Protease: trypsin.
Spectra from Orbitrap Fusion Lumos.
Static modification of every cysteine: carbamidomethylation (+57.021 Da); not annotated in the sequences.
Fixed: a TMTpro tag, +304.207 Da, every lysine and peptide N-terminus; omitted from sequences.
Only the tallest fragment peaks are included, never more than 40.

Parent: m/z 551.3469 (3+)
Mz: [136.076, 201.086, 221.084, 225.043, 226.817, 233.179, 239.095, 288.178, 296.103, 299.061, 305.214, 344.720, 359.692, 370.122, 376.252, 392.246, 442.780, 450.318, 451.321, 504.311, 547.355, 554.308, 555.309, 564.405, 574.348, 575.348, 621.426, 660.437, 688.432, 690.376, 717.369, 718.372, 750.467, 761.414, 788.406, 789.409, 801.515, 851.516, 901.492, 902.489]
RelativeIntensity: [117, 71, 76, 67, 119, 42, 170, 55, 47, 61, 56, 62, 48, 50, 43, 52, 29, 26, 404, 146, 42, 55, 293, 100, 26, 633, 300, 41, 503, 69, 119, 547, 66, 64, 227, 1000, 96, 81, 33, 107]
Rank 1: AQAIITEGLK - 99%
PTMs: only the fixed ones
Precursor mass error: +1.4 ppm
Termini: one end was not made by the enzyme
Residues the ladder does not order: none
Explained peaks:
* 305.214 = whole tag
* 376.252 = b_1
* 451.321 = y_1
* 504.311 = b_2
* 547.355 = a_3
* 564.405 = y_2
* 575.348 = b_3
* 621.426 = y_3
* 660.437 = a_4
* 688.432 = b_4
* 750.467 = y_4
* 801.515 = b_5
* 851.516 = y_5